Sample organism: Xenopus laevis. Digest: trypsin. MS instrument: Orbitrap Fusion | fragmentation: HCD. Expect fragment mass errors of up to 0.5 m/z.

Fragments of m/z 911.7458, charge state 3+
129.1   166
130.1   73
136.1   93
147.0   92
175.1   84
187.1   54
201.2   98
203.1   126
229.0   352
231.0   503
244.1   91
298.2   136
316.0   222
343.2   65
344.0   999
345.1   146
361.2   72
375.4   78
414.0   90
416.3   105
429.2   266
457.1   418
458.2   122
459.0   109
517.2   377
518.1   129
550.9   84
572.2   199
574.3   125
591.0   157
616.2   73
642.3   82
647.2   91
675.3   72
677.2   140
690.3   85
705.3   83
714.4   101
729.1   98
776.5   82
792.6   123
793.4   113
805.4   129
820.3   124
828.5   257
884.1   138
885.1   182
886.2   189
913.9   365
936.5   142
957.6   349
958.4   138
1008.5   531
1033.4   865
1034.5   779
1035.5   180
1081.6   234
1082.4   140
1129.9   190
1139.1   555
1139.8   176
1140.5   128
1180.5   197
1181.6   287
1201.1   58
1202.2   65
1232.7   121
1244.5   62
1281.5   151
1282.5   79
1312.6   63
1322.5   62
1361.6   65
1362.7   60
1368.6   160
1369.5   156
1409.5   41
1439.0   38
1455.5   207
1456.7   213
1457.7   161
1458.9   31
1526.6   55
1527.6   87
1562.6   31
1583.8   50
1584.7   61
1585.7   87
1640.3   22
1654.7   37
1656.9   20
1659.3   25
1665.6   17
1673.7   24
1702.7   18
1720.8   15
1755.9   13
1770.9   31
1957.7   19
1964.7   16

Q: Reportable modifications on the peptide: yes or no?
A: Yes: acetylation on the N-terminus.

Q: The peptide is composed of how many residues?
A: Its length is 26 residues.

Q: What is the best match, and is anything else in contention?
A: [Acetyl]-ADDIDFTSGDAGASSTFPMQCSALRK (prob. 99%)

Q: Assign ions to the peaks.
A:
y1: 147.0
b2: 229.0
y4^2+: 244.1
a3: 316.0
b3: 344.0
y3: 416.3
a4: 429.2
b4: 457.1
b4 M+1: 458.2
y9^2+: 517.2
b5: 572.2
y5: 574.3
y6: 677.2
y15^2+: 792.6
y7: 805.4
b7: 820.3
y18^2+: 913.9
y8: 936.5
y19^2+: 957.6
y9: 1033.4
y21^2+: 1081.6
y22-H2O^2+: 1129.9
y22^2+: 1139.1
y10: 1180.5
y11: 1281.5
y11 M+1: 1282.5
y12: 1368.6
y12 M+1: 1369.5
y13: 1455.5
y14: 1526.6
y15: 1583.8
y16: 1654.7

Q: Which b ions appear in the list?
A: b2, b3, b4, b5 and b7.

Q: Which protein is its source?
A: Eukaryotic translation initiation factor 5A-1 (eif5a.L, Q7ZXG3), residues 2 to 27; number of other genes with the same peptide: 1.

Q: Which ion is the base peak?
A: That's b3 at m/z 344.0, in other words the first 3 residues (ADD), charge 1+.